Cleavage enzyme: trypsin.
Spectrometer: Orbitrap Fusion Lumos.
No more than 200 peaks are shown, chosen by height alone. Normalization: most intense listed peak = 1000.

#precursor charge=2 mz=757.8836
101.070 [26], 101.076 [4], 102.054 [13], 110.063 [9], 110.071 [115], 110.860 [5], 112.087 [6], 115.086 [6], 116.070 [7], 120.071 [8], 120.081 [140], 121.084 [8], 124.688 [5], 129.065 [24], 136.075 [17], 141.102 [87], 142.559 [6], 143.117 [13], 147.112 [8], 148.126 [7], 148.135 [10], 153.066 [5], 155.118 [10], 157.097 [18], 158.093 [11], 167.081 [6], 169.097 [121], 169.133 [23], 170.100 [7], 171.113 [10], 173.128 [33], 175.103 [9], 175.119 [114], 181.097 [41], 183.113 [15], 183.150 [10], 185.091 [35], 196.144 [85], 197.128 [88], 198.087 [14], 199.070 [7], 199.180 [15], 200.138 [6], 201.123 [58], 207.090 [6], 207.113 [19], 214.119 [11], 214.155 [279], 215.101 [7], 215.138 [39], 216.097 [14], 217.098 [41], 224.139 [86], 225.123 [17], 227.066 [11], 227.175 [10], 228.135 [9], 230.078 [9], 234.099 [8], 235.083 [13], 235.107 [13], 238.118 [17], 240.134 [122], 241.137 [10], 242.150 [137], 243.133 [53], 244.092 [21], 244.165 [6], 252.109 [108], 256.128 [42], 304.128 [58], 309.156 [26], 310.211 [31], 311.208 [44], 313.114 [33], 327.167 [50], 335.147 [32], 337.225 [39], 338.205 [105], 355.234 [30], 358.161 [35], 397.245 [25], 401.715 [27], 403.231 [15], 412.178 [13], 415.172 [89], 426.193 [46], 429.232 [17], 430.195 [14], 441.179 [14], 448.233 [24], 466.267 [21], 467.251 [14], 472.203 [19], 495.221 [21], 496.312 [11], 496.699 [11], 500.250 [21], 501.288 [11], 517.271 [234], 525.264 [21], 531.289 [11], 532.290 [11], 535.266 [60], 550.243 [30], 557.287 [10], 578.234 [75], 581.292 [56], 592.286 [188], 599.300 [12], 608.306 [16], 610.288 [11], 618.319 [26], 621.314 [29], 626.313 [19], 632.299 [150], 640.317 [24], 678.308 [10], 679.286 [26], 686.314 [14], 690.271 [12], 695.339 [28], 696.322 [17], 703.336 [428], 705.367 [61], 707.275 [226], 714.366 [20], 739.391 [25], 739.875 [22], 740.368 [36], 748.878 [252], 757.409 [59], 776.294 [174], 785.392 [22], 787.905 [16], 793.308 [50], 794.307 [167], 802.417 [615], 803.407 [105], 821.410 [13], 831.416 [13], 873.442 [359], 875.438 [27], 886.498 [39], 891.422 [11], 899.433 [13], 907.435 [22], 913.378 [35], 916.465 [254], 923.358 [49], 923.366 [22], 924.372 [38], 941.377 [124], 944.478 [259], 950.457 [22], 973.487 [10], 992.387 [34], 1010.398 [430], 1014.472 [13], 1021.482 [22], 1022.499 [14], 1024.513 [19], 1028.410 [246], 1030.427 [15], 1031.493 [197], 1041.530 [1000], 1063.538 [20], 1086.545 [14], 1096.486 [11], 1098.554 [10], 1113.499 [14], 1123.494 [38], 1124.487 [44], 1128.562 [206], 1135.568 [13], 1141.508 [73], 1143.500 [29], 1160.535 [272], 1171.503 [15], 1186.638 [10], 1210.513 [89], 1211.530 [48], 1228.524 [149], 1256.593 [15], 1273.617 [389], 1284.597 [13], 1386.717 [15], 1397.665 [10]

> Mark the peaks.
175.119 -> y1, 335.147 -> y2, 448.233 -> y3, 535.266 -> y4, 592.286 -> y5, 705.367 -> y6, 802.417 -> y7, 401.715 -> y7^2, 916.465 -> y8, 1031.493 -> y9, 1160.535 -> y10, 1273.617 -> y11, 242.150 -> b2, 355.234 -> b3, 599.300 -> b5, 158.093 -> y1-NH3, 785.392 -> y7-NH3, 899.433 -> y8-NH3, 1014.472 -> y9-NH3, 1143.500 -> y10-NH3, 1256.593 -> y11-NH3, 224.139 -> b2-H2O, 225.123 -> b2-NH3, 337.225 -> b3-H2O, 338.205 -> b3-NH3, 466.267 -> b4-H2O, 467.251 -> b4-NH3, 581.292 -> b5-H2O, 695.339 -> b6-H2O, 696.322 -> b6-NH3, 101.070 -> a1, 214.155 -> a2, 748.878 -> precursor-H2O^2, 358.161 -> internal IED, 472.203 -> internal IEDN, 102.054 -> Imm-E, 112.087 -> Imm-R-NH3

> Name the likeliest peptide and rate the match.
QIIEDNPLGSLC(+57.02)R (prob. 0.99)

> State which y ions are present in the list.
y1, y2, y3, y4, y5, y6, y7, y8, y9, y10 and y11.

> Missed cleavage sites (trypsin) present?
None.